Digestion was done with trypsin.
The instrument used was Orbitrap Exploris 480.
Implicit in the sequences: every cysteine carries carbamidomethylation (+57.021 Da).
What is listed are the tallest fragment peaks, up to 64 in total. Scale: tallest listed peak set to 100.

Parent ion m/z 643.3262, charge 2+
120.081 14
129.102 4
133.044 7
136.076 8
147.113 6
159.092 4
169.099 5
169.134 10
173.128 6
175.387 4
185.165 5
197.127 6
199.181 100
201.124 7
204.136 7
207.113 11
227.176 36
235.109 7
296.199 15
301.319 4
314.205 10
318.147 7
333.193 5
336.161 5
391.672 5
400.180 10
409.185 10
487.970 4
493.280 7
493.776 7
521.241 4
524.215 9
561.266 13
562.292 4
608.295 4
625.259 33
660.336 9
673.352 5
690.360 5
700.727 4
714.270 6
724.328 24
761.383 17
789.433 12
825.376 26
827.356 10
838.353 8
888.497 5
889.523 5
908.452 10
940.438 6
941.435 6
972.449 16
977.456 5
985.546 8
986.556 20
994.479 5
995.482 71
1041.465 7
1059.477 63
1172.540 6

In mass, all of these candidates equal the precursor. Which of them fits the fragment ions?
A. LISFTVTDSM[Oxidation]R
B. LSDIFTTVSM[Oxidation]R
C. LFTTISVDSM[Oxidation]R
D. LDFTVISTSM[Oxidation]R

A

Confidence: confident
Fragment assignments: 409.185 -> y3; 524.215 -> y4; 625.259 -> y5; 724.328 -> y6; 825.376 -> y7; 972.449 -> y8; 1059.477 -> y9; 227.176 -> b2; 314.205 -> b3; 561.266 -> y5-CH4SO; 995.482 -> y9-CH4SO; 1041.465 -> y9-H2O; 521.241 -> y9-H2O^2+; 296.199 -> b3-H2O; 199.181 -> a2; 173.128 -> internal IS-CO; 201.124 -> internal IS; 207.113 -> internal SF-CO; 235.109 -> internal SF; 120.081 -> imm. F